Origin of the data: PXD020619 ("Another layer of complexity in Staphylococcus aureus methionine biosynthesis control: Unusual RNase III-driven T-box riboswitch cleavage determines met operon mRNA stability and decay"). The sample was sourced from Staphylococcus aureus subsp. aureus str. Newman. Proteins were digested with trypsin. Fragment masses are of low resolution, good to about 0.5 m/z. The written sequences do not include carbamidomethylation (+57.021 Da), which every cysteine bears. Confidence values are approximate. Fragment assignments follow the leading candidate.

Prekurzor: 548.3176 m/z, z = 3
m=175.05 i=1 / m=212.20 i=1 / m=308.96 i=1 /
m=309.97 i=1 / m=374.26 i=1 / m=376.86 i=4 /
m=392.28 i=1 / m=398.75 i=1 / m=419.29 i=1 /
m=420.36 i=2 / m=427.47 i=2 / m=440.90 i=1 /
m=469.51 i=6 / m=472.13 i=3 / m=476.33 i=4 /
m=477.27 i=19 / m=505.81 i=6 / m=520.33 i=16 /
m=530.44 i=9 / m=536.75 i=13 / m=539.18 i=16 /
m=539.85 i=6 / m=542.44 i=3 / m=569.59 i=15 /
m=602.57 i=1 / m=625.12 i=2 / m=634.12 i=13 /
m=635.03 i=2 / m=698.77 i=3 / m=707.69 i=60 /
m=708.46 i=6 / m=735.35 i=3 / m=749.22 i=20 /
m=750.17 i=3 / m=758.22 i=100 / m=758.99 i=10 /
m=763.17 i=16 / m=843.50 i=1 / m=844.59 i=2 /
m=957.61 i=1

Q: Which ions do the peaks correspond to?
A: {"y8^2": 469.51, "y10^2 +SI": 569.59, "y11^2 +E": 634.12, "y12^2 +F": 707.69, "y13^2 +T": 758.22, "b3 +KTF": 376.86, "b7": 763.17, "y13-17^2 or y13-18^2": 749.22}

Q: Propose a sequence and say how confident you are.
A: KTFESIGKPLPNRR
Chance of being right: 99%
Alternatives: nothing close

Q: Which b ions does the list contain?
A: b3 and b7.

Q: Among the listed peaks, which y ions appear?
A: y8, y10, y11, y12 and y13.

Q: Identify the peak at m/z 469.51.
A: The identity of the m/z 469.51 peak is y8^2: the last 8 residues (GKPLPNRR), charge 2+.

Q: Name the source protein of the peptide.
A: Dihydrofolate reductase (folA, P0A017), residues 46 to 59; the same sequence is also encoded elsewhere (other genes: 6).